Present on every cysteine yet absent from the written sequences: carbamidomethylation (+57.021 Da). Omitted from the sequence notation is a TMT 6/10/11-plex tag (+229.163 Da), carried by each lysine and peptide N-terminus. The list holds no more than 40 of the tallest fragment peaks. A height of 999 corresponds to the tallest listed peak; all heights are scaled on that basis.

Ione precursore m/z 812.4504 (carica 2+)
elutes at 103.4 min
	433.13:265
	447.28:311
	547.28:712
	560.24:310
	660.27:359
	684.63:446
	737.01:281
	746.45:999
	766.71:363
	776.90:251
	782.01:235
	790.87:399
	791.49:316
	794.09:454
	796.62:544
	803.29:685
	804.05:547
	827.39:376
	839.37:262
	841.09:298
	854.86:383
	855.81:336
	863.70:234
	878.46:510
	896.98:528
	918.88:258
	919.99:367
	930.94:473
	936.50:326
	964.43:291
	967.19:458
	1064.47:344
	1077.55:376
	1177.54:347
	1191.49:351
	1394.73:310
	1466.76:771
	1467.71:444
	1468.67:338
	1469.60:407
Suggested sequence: GCLGEAFLNGK (confidence 99%)
Chemical formula: C66[13C]8H120N16[15N]2O20S
Monoisotopic mass: 1622.8856 Da
Precursor mass error: +0.4 ppm
Intensity explained: 30%
Backbone bonds with an ion: 6 of 10
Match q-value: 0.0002
Protein match: Laminin subunit alpha-1 (LAMA1, P25391)
Location: 2270-2280
Neutral mass: 1622.886 Da
Residues whose order the peaks leave open: G1-C2, G4-E5, A6-F7, G10-K11
Assignments:
- y2, 433.13
- b2, 447.28
- y3, 547.28
- b3, 560.24
- y4, 660.27
- precursor-H2O++, 803.29
- y6, 878.46
- b7, 964.43
- y8, 1064.47
- b8, 1077.55
- y9, 1177.54
- b9, 1191.49

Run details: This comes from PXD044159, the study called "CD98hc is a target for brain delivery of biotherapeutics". Organism of origin: Homo sapiens. Protein cleavage by trypsin. Fragmentation was carried out by CID, with Orbitrap Fusion as the instrument. The fragment scans are low resolution (about ±0.5 m/z).